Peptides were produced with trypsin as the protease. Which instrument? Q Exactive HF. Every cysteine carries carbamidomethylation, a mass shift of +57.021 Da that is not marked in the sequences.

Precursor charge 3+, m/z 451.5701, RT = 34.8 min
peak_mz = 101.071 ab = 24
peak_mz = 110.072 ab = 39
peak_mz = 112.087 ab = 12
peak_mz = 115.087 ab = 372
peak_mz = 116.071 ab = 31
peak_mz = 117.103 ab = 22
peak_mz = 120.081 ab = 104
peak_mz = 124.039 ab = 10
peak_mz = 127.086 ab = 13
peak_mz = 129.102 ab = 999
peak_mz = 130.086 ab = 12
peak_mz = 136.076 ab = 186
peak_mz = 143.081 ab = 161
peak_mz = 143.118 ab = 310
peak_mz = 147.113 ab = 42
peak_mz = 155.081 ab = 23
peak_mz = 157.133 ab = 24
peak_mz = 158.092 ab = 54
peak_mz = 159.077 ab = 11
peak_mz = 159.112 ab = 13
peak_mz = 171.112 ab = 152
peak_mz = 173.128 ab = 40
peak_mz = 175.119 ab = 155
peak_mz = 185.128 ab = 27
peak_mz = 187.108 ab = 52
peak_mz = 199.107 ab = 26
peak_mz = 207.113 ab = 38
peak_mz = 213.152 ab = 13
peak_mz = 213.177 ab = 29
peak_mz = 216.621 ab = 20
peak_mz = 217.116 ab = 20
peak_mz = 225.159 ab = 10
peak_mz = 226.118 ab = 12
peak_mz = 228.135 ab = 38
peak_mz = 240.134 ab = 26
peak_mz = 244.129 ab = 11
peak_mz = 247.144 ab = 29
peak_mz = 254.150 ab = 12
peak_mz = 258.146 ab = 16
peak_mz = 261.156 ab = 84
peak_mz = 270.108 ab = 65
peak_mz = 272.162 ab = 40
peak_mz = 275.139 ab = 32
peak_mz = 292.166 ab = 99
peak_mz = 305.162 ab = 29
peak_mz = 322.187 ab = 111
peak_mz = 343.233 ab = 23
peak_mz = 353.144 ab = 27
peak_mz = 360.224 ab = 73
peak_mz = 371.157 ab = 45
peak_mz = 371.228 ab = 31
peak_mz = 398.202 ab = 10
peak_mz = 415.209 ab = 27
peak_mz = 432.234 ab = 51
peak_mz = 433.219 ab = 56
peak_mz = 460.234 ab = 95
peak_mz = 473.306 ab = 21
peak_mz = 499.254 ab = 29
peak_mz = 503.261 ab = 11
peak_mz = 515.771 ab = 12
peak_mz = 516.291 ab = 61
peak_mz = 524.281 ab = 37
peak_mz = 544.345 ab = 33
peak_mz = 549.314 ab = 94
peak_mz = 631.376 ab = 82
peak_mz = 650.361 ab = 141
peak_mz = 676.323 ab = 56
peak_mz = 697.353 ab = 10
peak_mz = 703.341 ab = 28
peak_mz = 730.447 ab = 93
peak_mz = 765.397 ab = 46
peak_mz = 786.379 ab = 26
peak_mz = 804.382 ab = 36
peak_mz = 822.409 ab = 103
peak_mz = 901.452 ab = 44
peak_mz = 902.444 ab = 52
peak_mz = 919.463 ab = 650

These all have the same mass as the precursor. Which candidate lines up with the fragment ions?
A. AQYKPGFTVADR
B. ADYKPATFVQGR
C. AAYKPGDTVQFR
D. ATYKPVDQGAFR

Option: C; peptide: AAYKPGDTVQFR.

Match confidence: firm, 99%
Peak labels:
| m/z | ion |
|---|---|
| 175.119 | y(1) |
| 322.187 | y(2) |
| 549.314 | y(4) |
| 650.361 | y(5) |
| 822.409 | y(7) |
| 919.463 | y(8) |
| 460.234 | y(8)²⁺ |
| 524.281 | y(9)²⁺ |
| 143.081 | b(2) |
| 703.341 | b(7) |
| 804.382 | b(8) |
| 158.092 | y(1)-NH3 |
| 305.162 | y(2)-NH3 |
| 432.234 | y(3)-H2O |
| 433.219 | y(3)-NH3 |
| 217.116 | y(3)-NH3²⁺ |
| 901.452 | y(8)-H2O |
| 902.444 | y(8)-NH3 |
| 515.771 | y(9)-NH3²⁺ |
| 786.379 | b(8)-H2O |
| 115.087 | a(2) |
| 127.086 | internal PG-CO |
| 155.081 | internal PG |
| 228.135 | internal VQ |
| 270.108 | internal PGD |
| 292.166 | internal YK |
| 371.157 | internal PGDT |
| 398.202 | internal KPGD |
| 101.071 | imm(Q) |
| 112.087 | imm(R-NH3) |
| 120.081 | imm(F) |
| 136.076 | imm(Y) |